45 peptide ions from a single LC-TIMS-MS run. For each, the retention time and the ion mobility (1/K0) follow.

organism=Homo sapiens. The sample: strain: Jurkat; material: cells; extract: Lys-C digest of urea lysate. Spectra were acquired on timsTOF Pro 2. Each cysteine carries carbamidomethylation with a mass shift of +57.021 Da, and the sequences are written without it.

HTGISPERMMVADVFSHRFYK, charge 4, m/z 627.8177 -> 1/K0 0.866, RT 33.8 min
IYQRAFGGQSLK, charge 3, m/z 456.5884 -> 1/K0 0.794, RT 22.1 min
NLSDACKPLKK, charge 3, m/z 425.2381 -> 1/K0 0.718, RT 15.6 min
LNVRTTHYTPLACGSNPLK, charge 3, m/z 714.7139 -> 1/K0 0.931, RT 26.3 min
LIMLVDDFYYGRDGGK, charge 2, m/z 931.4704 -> 1/K0 1.165, RT 40.2 min
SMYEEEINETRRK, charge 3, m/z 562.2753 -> 1/K0 0.816, RT 20.2 min
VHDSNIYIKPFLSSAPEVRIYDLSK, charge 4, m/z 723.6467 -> 1/K0 1.008, RT 37.9 min
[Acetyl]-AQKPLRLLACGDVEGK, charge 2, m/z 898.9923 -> 1/K0 1.126, RT 30.7 min
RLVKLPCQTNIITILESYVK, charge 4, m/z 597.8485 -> 1/K0 0.873, RT 47.3 min
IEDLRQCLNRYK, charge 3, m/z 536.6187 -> 1/K0 0.791, RT 26.1 min
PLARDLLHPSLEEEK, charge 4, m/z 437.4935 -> 1/K0 0.815, RT 28.0 min
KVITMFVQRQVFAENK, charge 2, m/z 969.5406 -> 1/K0 1.192, RT 29.6 min
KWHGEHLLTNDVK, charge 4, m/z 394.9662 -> 1/K0 0.770, RT 19.8 min
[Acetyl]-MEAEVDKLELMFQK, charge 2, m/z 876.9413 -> 1/K0 1.141, RT 49.3 min
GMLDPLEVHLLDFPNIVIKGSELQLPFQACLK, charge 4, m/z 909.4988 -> 1/K0 1.124, RT 55.3 min
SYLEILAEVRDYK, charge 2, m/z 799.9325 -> 1/K0 1.110, RT 40.3 min
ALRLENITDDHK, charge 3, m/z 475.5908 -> 1/K0 0.773, RT 23.4 min
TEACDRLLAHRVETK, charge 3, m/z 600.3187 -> 1/K0 0.882, RT 19.1 min
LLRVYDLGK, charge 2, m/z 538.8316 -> 1/K0 0.916, RT 28.0 min
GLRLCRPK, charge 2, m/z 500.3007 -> 1/K0 0.837, RT 16.7 min
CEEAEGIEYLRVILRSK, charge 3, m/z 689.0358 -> 1/K0 0.935, RT 39.5 min
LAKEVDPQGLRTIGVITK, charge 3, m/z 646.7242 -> 1/K0 0.939, RT 29.2 min
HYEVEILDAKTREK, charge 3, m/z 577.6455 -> 1/K0 0.896, RT 22.5 min
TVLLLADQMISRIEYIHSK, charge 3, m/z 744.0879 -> 1/K0 0.995, RT 45.5 min
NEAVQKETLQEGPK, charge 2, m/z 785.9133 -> 1/K0 1.004, RT 17.8 min
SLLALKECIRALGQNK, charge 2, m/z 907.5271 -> 1/K0 1.157, RT 32.4 min
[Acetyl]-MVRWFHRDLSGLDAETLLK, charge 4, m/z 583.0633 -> 1/K0 0.873, RT 42.8 min
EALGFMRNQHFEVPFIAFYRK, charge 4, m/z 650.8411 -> 1/K0 0.916, RT 41.2 min
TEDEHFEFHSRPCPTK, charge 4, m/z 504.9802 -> 1/K0 0.833, RT 19.7 min
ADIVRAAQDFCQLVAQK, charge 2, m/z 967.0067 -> 1/K0 1.220, RT 39.1 min
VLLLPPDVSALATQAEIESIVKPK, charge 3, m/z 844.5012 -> 1/K0 1.083, RT 49.4 min
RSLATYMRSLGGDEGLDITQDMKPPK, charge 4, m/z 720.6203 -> 1/K0 1.006, RT 35.0 min
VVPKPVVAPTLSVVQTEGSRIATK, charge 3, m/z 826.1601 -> 1/K0 1.150, RT 30.0 min
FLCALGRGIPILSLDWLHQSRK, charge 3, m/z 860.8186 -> 1/K0 1.117, RT 44.4 min
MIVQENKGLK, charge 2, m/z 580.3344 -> 1/K0 0.944, RT 18.6 min
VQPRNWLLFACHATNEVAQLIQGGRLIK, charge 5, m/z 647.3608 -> 1/K0 0.948, RT 49.4 min
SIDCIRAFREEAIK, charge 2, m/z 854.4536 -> 1/K0 1.096, RT 27.8 min
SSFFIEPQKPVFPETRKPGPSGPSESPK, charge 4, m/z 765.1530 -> 1/K0 0.993, RT 29.8 min
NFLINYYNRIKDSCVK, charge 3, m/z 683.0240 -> 1/K0 0.920, RT 34.5 min
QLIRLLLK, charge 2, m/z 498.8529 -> 1/K0 0.866, RT 32.7 min
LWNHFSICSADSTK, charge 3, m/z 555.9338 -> 1/K0 0.780, RT 30.0 min
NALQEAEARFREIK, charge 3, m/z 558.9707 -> 1/K0 0.814, RT 32.4 min
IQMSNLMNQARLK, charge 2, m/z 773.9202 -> 1/K0 1.086, RT 30.4 min
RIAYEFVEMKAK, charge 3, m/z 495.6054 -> 1/K0 0.818, RT 26.4 min
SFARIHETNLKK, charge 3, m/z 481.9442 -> 1/K0 0.773, RT 16.3 min